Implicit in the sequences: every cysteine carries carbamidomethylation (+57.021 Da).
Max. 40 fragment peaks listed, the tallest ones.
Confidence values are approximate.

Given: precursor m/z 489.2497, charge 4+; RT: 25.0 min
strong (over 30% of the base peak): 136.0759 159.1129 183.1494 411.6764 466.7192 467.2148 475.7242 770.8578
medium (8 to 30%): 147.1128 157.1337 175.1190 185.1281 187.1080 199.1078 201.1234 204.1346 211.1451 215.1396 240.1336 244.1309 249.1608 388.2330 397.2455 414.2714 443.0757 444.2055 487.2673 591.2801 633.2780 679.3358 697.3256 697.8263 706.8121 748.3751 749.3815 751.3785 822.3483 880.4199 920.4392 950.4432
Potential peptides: no peptide assigned
Precursor neutral mass: 1952.970 Da

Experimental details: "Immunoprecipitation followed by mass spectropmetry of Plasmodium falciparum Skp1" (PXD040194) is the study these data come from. The sample is from Plasmodium falciparum 3D7. Cleaved with trypsin. Recorded with HCD fragmentation (instrument: Q Exactive HF).